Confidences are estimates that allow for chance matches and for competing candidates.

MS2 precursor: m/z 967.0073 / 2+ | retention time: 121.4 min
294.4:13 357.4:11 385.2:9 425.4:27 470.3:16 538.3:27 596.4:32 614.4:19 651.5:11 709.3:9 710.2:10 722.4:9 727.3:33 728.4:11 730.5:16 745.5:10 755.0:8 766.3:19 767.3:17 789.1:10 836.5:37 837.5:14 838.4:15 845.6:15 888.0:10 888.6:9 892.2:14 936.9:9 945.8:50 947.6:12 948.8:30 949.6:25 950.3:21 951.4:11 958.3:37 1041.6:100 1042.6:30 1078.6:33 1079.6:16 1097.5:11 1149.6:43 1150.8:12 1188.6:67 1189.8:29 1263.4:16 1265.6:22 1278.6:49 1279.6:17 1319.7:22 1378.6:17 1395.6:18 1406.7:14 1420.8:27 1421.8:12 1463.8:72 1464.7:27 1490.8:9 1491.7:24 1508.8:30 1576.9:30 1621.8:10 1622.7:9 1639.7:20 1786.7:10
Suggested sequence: QDIIGQEALENALLMFK
Confidence: very high
Modified residues: none
Chemical formula: C86H141N21O27S
Theoretical neutral mass: 1932.0026 Da
Cleavages seen: 13 of 16
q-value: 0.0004
Residues whose order the peaks leave open: Q1-D2, L9-E10, F16-K17
Labelled peaks:
y4	538.3
y5	651.5
y6	722.4
y7	836.5
y9	1078.6
y10	1149.6
y11	1278.6
y12	1406.7
y13	1463.8
y14	1576.9
y14 2+	789.1
y15 2+	845.6
b4	470.3
b10	1097.5
b13	1395.6
b14	1508.8
b15	1639.7
b7-H2O	766.3
b8-NH3	838.4
b12-NH3	1265.6
b13-NH3	1378.6
b14-H2O	1490.8
b14-NH3	1491.7
b15-H2O	1621.8
p-H2O 2+	958.3
y7 isotope	837.5
y9 isotope	1079.6
y10 isotope	1150.8
y11 isotope	1279.6
y13 isotope	1464.7
b15-H2O isotope	1622.7

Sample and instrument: The sample was obtained from Saccharomyces cerevisiae. The sample: material: mother cells; treatment: alpha-factor synchronization; time: one cell cycle after G1 release; fraction: fraction 2. The digestion used trypsin. Data were collected on LTQ Orbitrap. Expect fragment mass errors of up to 0.5 m/z.